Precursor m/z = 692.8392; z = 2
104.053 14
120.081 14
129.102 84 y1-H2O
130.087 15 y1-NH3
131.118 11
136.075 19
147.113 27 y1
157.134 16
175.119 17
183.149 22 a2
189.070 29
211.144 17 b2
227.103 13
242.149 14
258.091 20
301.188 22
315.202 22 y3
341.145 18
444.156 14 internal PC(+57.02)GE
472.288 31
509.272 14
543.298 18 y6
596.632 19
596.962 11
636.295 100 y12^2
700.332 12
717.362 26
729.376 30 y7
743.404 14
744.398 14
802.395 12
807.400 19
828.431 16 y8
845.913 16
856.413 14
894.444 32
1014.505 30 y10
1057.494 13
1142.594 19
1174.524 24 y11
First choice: IPC(+57.02)GEVWGGNPAK
Assignment confidence: 0.99
Mods: carbamidomethylation on C3
Formula: C61H93N17O18S
Precursor mass error: +2.4 ppm
Bonds covered: 8 of 12
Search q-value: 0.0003
Precursor neutral mass: 1383.664 Da
Order not fixed by the main ion series: G4-E5, G8-N10, P11-A12

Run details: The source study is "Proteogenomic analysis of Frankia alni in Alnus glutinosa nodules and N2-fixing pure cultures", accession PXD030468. Pellets lysed in LDS buffer with bead-beating, short SDS-PAGE, single-band in-gel reduction, iodoacetamide alkylation and trypsin digestion. NanoLC C18 60 min gradient on a Q Exactive HF, Top20 data-dependent acquisition, spectral counting. Sample conditions: organism: Frankia alni; strain: ACN14a. The proteins underwent trypsin digestion. Tandem mass spectra were obtained on Q Exactive HF.